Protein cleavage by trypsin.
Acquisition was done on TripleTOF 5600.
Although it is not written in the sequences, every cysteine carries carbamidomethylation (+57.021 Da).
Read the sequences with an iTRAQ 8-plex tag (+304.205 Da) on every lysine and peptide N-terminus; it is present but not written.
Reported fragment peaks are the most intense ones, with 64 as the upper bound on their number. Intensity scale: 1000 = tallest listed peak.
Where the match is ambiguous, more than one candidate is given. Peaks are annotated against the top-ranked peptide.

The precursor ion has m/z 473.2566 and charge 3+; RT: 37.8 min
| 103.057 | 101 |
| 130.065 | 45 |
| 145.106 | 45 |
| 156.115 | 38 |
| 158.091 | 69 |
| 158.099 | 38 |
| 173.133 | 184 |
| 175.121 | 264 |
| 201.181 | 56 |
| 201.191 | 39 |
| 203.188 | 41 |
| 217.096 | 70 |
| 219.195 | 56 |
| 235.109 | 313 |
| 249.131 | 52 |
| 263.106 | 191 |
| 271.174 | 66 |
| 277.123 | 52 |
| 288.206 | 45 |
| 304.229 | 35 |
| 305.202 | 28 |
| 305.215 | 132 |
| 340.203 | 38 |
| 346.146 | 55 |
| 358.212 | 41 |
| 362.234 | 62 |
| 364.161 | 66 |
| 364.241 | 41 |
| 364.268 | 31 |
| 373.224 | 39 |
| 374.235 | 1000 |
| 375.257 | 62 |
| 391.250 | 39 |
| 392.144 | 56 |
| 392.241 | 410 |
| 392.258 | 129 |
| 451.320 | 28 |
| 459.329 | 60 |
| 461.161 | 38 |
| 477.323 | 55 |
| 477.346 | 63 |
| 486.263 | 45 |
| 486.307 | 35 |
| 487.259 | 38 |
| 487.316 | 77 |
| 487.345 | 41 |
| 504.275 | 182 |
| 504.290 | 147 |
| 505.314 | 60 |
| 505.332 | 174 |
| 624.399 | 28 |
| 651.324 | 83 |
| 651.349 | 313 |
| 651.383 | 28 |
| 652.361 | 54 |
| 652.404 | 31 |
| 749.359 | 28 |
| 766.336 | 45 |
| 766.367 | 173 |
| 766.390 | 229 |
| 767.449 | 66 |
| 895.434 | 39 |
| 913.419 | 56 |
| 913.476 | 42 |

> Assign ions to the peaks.
175.121	y1
288.206	y2
504.275	y4
651.349	y5
766.367	y6
392.241	b1
505.332	b2
652.404	b3
158.091	y1-NH3
271.174	y2-NH3
358.212	y3-NH3
486.263	y4-H2O
487.259	y4-NH3
749.359	y6-NH3
895.434	y7-H2O
487.316	b2-H2O
477.346	a2
624.399	a3
392.144	int(DFE)
305.215	tag ion

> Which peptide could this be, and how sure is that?
1. SIFDFESIR - secure